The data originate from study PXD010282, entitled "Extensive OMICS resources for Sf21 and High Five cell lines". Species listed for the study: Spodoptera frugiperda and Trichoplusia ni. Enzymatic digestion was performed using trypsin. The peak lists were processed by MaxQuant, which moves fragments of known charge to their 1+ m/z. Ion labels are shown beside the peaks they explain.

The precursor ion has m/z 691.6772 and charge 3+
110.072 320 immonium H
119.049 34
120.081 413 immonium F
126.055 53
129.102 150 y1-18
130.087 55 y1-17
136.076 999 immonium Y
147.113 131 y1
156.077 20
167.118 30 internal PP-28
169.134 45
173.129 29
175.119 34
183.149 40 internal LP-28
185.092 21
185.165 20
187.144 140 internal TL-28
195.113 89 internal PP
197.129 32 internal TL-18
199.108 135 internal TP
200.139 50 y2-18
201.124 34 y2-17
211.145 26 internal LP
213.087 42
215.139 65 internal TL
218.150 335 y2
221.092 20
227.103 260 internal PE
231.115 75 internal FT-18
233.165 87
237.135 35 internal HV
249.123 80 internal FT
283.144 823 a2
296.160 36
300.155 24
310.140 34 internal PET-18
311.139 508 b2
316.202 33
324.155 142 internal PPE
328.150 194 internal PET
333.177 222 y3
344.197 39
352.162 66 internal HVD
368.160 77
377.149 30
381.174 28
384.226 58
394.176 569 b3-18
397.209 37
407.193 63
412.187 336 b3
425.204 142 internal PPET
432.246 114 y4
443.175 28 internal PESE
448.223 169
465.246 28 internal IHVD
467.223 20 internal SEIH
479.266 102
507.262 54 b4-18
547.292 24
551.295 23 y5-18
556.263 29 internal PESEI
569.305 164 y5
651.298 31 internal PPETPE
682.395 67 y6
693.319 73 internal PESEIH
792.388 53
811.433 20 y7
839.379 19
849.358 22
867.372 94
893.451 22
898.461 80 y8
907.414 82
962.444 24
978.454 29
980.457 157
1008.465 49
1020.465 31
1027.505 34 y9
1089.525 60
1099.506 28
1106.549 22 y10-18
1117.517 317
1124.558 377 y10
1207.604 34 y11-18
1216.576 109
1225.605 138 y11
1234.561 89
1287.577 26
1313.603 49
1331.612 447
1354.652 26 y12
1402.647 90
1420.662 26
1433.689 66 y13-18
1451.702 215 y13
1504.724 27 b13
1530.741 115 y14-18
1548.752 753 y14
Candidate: YFTLPPETPESEIHVDAK - confident
Formula: C95H141N21O31; Intensity explained: 75%; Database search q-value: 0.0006; Organism: Spodoptera frugiperda; Measured neutral mass: 2072.010 Da; Order not fixed by the main ion series: Y1-F2